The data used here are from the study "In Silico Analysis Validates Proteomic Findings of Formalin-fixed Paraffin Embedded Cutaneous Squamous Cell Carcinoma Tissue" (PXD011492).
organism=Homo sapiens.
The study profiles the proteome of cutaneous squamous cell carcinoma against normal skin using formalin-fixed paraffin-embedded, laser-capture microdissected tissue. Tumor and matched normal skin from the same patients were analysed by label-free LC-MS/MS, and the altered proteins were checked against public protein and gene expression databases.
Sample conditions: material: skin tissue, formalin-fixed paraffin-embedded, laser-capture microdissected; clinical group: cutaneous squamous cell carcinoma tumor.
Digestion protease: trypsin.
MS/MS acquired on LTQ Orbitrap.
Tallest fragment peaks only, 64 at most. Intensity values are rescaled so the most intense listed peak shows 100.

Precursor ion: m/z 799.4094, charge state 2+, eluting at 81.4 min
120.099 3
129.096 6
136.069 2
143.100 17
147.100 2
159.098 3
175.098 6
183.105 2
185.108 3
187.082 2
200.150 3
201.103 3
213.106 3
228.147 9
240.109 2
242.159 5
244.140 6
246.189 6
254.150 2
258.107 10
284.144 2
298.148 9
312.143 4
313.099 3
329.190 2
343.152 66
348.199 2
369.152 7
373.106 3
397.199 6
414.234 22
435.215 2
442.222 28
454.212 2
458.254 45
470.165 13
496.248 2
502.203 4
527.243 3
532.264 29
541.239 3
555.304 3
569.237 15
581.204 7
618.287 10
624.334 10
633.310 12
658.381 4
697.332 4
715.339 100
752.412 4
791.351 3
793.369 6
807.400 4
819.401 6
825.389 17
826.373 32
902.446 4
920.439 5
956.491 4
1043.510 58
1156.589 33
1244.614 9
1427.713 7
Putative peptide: [Carbamidomethyl]-LGDVISIQPC[Carbamidomethyl]PDVK (likely)
Fragment annotation:
b3+ 343.152
a4+ 414.234
b4+ 442.222
y4+ 458.254
internal-PC[Carbamidomethyl]PD 470.165
b5+ 555.304
internal-PC[Carbamidomethyl]PDV 569.237
y5+ 618.287
b6-H2O+ 624.334
y6-H2O+ 697.332
y6+ 715.339
y7-H2O+ 825.389
y7-NH3+ 826.373
y8+ 956.491
y9+ 1043.510
y10+ 1156.589
y13+ 1427.713